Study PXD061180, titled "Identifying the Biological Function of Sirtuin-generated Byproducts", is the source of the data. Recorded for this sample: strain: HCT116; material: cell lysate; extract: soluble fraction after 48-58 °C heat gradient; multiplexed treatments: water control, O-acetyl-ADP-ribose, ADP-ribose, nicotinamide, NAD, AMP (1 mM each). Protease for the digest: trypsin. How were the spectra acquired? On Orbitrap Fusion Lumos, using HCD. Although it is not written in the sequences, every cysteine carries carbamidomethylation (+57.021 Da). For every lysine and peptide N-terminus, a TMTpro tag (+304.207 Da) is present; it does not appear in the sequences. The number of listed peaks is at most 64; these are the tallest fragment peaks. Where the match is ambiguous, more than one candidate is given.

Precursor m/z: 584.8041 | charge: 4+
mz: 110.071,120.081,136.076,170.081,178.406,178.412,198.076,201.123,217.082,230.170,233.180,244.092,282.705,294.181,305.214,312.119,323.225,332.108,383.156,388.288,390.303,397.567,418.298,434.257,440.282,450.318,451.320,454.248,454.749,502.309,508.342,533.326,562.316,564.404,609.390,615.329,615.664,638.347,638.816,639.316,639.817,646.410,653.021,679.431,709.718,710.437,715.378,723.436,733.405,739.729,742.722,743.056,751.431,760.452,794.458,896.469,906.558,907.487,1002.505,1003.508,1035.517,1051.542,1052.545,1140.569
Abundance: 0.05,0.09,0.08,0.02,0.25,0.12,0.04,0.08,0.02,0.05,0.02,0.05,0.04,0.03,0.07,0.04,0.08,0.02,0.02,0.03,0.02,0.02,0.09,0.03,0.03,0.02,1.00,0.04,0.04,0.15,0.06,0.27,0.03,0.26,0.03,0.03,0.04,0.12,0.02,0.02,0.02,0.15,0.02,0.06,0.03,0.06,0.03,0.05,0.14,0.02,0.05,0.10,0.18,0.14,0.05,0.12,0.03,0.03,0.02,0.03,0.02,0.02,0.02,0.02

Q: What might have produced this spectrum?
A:
1. IDINM[+15.9949]SGFNETDDLK | very high

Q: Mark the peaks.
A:
120.081 imm F
217.082 internal TD
244.092 internal NE
282.705 y2++
305.214 cleaved tag
332.108 internal TDD
390.303 a1+
418.298 b1+
451.320 y1+
533.326 b2+
564.404 y2+
646.410 b3+
679.431 y3+
760.452 b4+
794.458 y4+
907.487 b5+
1051.542 b7+
1052.545 b7+ isotope

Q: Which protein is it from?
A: Plastin-3 (PLS3, P13797), residues 321 to 335.

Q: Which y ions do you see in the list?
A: y1, y2, y3 and y4.